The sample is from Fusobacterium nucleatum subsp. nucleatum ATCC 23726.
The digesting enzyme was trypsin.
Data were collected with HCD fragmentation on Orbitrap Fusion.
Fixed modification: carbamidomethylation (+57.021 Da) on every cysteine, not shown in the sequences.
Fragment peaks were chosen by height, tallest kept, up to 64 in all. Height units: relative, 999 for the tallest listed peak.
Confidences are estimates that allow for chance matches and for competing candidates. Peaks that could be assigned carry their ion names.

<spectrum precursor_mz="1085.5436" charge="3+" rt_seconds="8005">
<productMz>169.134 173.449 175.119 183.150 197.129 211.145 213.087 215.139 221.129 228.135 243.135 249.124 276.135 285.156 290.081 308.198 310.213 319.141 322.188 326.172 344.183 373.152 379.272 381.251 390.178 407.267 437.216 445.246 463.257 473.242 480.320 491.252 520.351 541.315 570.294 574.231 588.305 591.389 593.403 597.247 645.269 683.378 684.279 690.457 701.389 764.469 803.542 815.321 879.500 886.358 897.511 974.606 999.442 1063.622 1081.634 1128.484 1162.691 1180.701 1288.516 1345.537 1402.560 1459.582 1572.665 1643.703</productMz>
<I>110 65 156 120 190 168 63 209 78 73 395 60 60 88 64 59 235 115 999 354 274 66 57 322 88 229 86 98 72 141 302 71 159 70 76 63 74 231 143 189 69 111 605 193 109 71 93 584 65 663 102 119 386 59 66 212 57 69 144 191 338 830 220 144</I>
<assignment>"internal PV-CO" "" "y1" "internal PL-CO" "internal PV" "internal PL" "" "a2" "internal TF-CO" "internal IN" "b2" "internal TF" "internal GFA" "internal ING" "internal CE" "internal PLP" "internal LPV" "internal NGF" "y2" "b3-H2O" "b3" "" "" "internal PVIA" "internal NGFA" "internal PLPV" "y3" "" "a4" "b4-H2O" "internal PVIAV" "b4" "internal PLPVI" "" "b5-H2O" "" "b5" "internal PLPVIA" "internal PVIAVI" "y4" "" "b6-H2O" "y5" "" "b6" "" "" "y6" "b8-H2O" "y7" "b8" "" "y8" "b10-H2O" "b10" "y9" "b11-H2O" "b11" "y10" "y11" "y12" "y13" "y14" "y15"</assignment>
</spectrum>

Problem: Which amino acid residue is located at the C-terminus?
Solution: R = arginine.

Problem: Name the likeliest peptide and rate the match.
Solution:
1) IETFPLPVIAVINGFALGGGCELAMSCDFR: 99%